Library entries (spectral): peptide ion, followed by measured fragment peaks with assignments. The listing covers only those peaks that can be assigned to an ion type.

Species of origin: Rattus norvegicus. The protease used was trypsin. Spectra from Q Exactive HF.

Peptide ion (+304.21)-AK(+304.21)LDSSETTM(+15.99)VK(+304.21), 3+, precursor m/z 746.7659
305.215	406	cleaved tag
348.257	107	a1
376.251	178	b1
404.781	82	b2++
451.320	999	y1
550.388	322	y2
562.352	105	b5++
605.868	108	b6++
633.426	267	y3-CH4SO
697.423	113	y3
711.909	79	b8-H2O++
734.472	144	y4-CH4SO
798.470	126	y4
835.521	138	y5-CH4SO
921.639	114	b3
964.563	70	y6-CH4SO
1036.665	894	b4
1051.598	113	y7-CH4SO
1138.628	225	y8-CH4SO
1202.627	158	y8
1253.656	68	y9-CH4SO
1311.779	110	a7
1339.774	517	b7
1366.744	75	y10-CH4SO
1412.824	75	a8
1440.818	288	b8
1523.856	337	b9-H2O
1541.870	342	b9
1624.906	352	b10-CH4SO
1688.900	233	b10
1723.976	168	b11-CH4SO
Conf.: secure, 99%

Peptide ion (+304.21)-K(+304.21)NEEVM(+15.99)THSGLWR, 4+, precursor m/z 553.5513
110.071	824	Imm-H
112.087	34	Imm-R-NH3
158.092	54	y1-NH3
159.092	123	Imm-W
175.119	242	y1
305.214	117	cleaved tag
344.172	95	y2-NH3
361.198	58	y2
419.720	43	y7-H2O++
474.281	27	y3
531.304	374	y4
600.323	40	y5-H2O
737.383	108	y6-H2O
737.516	55	b1
738.370	32	y6-NH3
755.394	690	y6
838.432	34	y7-H2O
839.421	35	y7-NH3
851.559	123	b2
856.442	442	y7
939.479	441	y8-CH4SO
952.604	32	a3
980.602	305	b3
985.469	31	y8-H2O
1003.479	78	y8
1038.548	195	y9-CH4SO
1081.649	137	a4
1109.645	999	b4
1167.592	75	y10-CH4SO
1180.717	303	a5
1208.712	539	b5
1291.750	267	b6-CH4SO
1296.637	32	y11-CH4SO
1355.751	192	b6
1392.798	157	b7-CH4SO
1410.675	84	y12-CH4SO
1456.796	73	b7
1673.908	35	b10-CH4SO
2211.181	261	p
Conf.: secure, 99%

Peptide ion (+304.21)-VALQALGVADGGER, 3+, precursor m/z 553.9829
112.087	11	Imm-R-NH3
143.118	14	LG-CO internal
157.097	21	GV internal
157.133	44	AL-CO internal
158.092	30	y1-NH3
171.113	22	LG internal
172.108	15	QA-CO internal
175.119	118	y1
185.128	35	AL internal
187.071	17	AD internal
200.103	21	QA internal
242.150	67	LQ internal
244.093	15	ADG internal
287.135	14	y2-NH3
305.214	32	cleaved tag
313.187	22	ALQ internal
344.156	15	y3-NH3
361.183	14	y3
376.288	38	a1
401.178	47	y4-NH3
404.283	189	b1
418.204	463	y4
447.325	12	a2
475.320	808	b2
516.205	30	y5-NH3
533.231	156	y5
560.409	48	a3
587.242	26	y6-NH3
588.404	827	b3
604.268	387	y6
688.468	47	a4
703.337	175	y7
716.463	608	b4
742.348	17	y8-H2O
743.331	42	y8-NH3
759.505	24	a5
760.358	999	y8
770.474	35	b5-NH3
787.500	599	b5
873.442	225	y9
900.584	29	b6
940.577	13	b7-NH3
944.479	184	y10
957.605	64	b7
1054.526	10	y11-H2O
1055.512	12	y11-NH3
1072.539	10	y11
Conf.: secure, 99%